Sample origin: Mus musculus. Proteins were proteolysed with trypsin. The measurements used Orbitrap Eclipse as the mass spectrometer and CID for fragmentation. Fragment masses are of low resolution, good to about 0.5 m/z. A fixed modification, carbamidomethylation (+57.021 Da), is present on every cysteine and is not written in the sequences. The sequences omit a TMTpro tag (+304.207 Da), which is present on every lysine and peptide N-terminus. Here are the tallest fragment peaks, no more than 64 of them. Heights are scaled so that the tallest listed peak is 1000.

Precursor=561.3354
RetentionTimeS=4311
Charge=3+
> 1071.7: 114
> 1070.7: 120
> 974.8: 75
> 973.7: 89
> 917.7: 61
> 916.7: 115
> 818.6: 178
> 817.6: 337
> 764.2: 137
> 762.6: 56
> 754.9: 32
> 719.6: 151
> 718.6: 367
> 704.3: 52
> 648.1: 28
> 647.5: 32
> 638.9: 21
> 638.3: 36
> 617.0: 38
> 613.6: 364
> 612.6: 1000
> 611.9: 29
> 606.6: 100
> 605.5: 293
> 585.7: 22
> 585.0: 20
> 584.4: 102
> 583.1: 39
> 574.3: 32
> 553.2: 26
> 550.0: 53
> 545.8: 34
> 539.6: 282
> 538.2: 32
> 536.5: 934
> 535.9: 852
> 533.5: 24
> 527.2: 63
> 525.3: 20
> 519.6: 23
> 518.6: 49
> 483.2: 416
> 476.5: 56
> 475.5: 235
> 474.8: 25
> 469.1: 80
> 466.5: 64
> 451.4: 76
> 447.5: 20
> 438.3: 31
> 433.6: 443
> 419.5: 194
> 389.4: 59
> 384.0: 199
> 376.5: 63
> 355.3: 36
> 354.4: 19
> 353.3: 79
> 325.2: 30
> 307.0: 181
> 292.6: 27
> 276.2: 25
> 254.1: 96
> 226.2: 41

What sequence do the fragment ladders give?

The precursor at m/z 561.3354, charge 3+, has a neutral mass of 1680.984 Da.

y ladder (C-terminus first), start = water + proton (19.018):
y2 276.2: +257.2 = maybe A + W, or C(+57.02) + P, or E + Q, or R + T; order not shown
y3 389.4: +113.2 = L/I
y4 518.6: +129.2 = E
y5 605.5: +86.9 = S
y6 718.6: +113.1 = L/I
y7 817.6: +99.0 = V
y8 916.7: +99.1 = V
y9 973.7: +57.0 = G
y10 1070.7: +97.0 = P
Remainder from the last y ion to MH+: 611.3 = maybe C(+57.02) + F, or C(+57.02) + M(+15.99), after taking off the terminal +304.21; order not shown

b ladder from the N-terminus, baseline proton = 1.007:
b1 376.5: +375.5 = A with the terminal +304.21
b2 475.5: +99.0 = V
b3 612.6: +137.1 = H

These singly charged ions give only part of the sequence: AVHPGVVLSEL(257.2 Da). Each L may be isoleucine.

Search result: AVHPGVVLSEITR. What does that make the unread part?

TR accounts for the 257.2 gap (calc. 257.149).
Total: 1680.985 Da calculated, 1680.984 Da from the precursor.

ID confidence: 99%
Fragment ions: 612.6: b3, 535.9: y10++, 433.6: b6++, 483.2: b7++, 718.6: y6, 613.6: b3 isotope, 817.6: y7, 605.5: y5, 539.6: b8++, 475.5: b2, 384.0: b5++, 307.0: b3++, 818.6: y7 isotope, 719.6: y6 isotope, 1070.7: y10, 916.7: y8, 584.4: a3, 606.6: y5 isotope, 973.7: y9, 376.5: b1, 917.7: y8 isotope, 389.4: y3, 476.5: b2 isotope, 704.3: b11++, 518.6: y4, 583.1: b9++, 647.5: b10++, 276.2: y2, 519.6: y4 isotope, 447.5: a2